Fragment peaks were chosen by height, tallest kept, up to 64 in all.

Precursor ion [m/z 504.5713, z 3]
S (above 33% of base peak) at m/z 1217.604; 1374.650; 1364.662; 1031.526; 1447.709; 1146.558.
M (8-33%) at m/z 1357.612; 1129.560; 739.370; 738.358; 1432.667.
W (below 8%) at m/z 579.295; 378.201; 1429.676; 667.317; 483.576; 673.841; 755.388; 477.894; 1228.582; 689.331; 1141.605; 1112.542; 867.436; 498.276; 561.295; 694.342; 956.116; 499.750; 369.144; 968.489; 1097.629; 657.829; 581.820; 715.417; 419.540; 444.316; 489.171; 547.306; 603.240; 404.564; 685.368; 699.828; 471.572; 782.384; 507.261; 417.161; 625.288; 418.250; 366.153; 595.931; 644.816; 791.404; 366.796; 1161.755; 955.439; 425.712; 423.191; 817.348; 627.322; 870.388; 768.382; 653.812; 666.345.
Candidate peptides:
* M[Oxidation]FADYLAHESRR (99%)
PTMs: oxidation on M1
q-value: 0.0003
Organism: Homo sapiens
Interpreted peaks:
418.250  y3
755.388  y6
378.201  y6 2+
1031.526  y8
1146.558  y9
1217.604  y10
1364.662  y11
366.153  b3
666.345  y5-H2O
667.317  y5-NH3
738.358  y6-NH3
507.261  y8-H2O 2+
1129.560  y9-NH3
673.841  y11-H2O 2+

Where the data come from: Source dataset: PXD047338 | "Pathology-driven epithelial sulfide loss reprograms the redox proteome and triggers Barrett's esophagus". Species of origin: Homo sapiens. Digestion: trypsin. Instrument | timsTOF Pro 2.